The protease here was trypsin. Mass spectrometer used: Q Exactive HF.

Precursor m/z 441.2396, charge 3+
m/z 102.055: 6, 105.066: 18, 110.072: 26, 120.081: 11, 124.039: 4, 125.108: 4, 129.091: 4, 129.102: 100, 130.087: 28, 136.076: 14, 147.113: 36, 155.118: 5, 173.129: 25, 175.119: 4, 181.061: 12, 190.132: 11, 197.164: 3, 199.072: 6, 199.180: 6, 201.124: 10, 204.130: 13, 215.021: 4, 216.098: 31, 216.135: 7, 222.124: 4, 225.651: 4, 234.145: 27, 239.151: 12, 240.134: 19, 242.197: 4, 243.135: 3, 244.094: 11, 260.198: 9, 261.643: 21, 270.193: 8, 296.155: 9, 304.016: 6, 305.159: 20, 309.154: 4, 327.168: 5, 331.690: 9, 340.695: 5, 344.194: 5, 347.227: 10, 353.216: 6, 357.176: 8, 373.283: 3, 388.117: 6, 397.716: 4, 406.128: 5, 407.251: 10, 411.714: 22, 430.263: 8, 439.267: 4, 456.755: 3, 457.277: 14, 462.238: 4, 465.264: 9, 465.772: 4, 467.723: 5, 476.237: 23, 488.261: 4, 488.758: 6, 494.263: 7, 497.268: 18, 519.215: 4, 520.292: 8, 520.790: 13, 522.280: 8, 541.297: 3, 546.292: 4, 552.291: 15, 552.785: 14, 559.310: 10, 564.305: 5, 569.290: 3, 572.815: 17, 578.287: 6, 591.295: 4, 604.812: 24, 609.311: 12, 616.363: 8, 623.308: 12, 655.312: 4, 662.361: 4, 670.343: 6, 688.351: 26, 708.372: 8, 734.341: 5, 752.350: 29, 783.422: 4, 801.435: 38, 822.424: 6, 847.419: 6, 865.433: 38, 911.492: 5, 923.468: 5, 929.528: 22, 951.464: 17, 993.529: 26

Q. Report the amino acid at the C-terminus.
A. That is lysine (K).

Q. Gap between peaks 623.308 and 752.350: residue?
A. The gap amounts to 129.042; the matching residue is glutamate (E) at residue mass 129.043.

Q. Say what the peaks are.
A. 102.055 is imm(E); 129.102 is y1-H2O; 130.087 is y1-NH3; 147.113 is y1; 173.129 is a2; 201.124 is b2; 216.135 is y2-H2O; 234.145 is y2; 344.194 is int(SQK); 347.227 is y3; 388.117 is int(EEM(ox)-H2O); 406.128 is int(EEM(ox)); 430.263 is y4-CH4SO; 439.267 is b4-H2O; 457.277 is b4; 488.261 is y8-H2O++; 488.758 is y8-NH3++; 494.263 is y4; 497.268 is y8++; 519.215 is int(IEEM(ox)); 552.291 is y9-H2O++; 552.785 is y9-NH3++; 559.310 is y5-CH4SO; 572.815 is y10-CH4SO++; 604.812 is y10++; 623.308 is y5; 688.351 is y6-CH4SO; 734.341 is y6-H2O; 752.350 is y6; 801.435 is y7-CH4SO; 847.419 is y7-H2O; 865.433 is y7; 929.528 is y8-CH4SO; 993.529 is y8

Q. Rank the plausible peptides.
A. {"LSQKIEEM(ox)LSK": "99%"}
Likely interfering peptide: RIHDSVNEIIK (3+), giving 260.198 is y2; 270.193 is b2; 373.283 is y3; 407.251 is b3; 522.280 is b4; 609.311 is b5; 616.363 is y5; 822.424 is b7; 951.464 is b8